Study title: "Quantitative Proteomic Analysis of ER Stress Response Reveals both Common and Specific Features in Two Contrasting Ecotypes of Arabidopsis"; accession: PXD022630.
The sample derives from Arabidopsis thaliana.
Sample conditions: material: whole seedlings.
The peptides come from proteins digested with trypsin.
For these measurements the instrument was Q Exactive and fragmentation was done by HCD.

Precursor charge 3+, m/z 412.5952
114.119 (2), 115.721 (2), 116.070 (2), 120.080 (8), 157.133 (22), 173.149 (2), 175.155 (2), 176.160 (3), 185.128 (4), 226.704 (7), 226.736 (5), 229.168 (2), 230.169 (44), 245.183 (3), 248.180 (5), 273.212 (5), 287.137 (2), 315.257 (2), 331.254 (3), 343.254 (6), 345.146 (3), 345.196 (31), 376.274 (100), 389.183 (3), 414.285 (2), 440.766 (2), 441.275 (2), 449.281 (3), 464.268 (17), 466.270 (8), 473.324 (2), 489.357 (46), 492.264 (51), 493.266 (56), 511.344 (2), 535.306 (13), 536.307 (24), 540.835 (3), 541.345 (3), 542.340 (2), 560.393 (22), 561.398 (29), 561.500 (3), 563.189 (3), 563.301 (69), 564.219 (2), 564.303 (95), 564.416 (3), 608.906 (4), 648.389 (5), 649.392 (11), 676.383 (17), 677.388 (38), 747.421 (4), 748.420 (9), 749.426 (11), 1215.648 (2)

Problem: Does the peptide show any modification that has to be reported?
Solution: Yes, the following: a TMT 6/10/11-plex tag on the N-terminus and a TMT 6/10/11-plex tag on K7.

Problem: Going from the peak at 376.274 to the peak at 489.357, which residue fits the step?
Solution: Gap 113.083: leucine or isoleucine (L/I), residue mass 113.084.

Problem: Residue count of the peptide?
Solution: 7 residues in total.

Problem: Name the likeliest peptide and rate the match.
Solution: (tmt)-DFALALK(tmt) [high]

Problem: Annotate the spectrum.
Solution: F immonium 120.080, AL-CO internal 157.133, AL internal 185.128, whole tag 230.169, y2 2+ 245.183, b1 345.196, y1 376.274, a2 464.268, y2 489.357, b2 492.264, a3 535.306, y3 560.393, b3 563.301, a4 648.389, b4 676.383, b5 747.421